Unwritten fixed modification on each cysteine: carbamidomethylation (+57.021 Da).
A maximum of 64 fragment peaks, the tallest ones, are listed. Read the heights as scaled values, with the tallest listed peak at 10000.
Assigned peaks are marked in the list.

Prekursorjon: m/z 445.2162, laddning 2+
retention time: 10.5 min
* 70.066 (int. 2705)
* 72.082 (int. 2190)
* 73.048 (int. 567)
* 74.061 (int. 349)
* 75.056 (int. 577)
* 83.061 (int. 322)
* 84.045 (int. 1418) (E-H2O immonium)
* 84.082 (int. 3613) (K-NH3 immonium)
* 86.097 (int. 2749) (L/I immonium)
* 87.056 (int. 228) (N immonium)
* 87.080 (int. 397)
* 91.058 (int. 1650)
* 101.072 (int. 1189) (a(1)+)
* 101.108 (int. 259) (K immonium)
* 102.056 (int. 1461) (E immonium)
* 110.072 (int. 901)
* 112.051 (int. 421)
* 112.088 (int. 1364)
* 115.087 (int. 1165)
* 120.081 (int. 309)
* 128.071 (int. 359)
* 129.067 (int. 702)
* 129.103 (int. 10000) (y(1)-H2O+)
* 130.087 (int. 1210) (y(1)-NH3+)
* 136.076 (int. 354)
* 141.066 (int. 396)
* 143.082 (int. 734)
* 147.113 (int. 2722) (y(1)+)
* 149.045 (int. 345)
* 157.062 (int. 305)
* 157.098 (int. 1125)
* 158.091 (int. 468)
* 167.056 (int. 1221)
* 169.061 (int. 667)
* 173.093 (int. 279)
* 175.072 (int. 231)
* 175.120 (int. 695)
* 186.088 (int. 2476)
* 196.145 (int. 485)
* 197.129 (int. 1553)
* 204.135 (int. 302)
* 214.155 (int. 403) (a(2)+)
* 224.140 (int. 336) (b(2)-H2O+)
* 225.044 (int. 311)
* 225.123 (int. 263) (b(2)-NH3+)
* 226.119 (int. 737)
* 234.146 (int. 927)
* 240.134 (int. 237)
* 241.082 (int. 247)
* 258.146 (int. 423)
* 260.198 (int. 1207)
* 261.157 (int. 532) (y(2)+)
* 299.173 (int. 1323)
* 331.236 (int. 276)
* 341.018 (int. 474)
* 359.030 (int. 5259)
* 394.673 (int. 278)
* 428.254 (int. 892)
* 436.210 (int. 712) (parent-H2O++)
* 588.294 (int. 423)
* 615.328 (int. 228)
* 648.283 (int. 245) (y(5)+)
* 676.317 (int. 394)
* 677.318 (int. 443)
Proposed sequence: QLEEENK
Certainty: 90%
Modifications: none
Share of listed intensity explained: 41%
Backbone bonds with an ion: 3 of 6
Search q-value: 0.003

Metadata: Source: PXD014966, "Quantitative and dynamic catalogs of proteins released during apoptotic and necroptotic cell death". Taxonomy: Homo sapiens. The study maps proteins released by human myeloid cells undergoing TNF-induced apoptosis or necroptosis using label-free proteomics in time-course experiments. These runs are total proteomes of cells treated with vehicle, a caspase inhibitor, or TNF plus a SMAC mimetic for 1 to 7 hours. The peptides come from proteins digested with trypsin. Fragmentation was carried out by HCD.